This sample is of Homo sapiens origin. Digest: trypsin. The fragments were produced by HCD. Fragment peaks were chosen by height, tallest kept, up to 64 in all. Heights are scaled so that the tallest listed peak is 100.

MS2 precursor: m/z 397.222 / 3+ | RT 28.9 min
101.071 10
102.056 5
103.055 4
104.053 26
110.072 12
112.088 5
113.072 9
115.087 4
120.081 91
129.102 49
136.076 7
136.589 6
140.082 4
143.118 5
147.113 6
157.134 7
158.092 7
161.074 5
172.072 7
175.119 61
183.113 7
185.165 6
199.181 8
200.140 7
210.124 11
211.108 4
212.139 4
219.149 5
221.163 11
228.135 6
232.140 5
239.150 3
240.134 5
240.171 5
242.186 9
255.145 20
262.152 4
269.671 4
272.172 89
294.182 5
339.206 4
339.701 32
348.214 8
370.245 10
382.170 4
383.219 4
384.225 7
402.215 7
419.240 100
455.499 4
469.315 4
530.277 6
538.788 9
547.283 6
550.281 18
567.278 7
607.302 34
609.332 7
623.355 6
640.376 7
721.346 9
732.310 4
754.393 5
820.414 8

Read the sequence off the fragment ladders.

Precursor neutral mass is 1188.644 Da (m/z 397.222, charge state 3+).

y ladder (C-terminus first), start = water + proton (19.018):
y1 175.119: +156.101 = R
y2 272.172: +97.053 = P
y3 419.240: +147.068 = F
y4 550.281: +131.041 = M
y5 607.302: +57.021 = G
y6 721.346: +114.044 = N
y7 820.414: +99.068 = V
Remainder from the last y ion to MH+: 369.24 = a gap of unknown composition

The b ladder begins at 1.007 (a proton) and is read from the N-terminus:
b2 242.186: +241.179 = a mass that would fit K + L/I
b3 370.245: +128.059 = Q
b4 469.315: +99.070 = V
b6 640.376: +171.061 = a mass that would fit G + N

Result: <241.179>QVNGMFPR, incomplete where a mass is shown.

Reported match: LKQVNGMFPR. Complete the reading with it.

241.179 = LK (calculated 241.179)
The whole peptide comes to 1188.644 Da, against 1188.644 measured.

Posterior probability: 99%
Fragment annotation: 101.07 is Imm-Q, 104.05 is Imm-M, 112.09 is Imm-R-NH3, 120.08 is Imm-F, 136.59 is y2++, 158.09 is y1-NH3+, 172.07 is int. NG, 175.12 is y1+, 200.14 is int. QV-CO, 210.12 is y3++, 228.14 is int. QV, 242.19 is b2+, 255.15 is y2-NH3+, 272.17 is y2+, 370.25 is b3+, 402.22 is y3-NH3+, 419.24 is y3+, 469.32 is b4+, 530.28 is y9-NH3++, 538.79 is y9++, 550.28 is y4+, 607.30 is y5+, 623.36 is b6-NH3+, 640.38 is b6+, 721.35 is y6+, 754.39 is b7-NH3+, 820.41 is y7+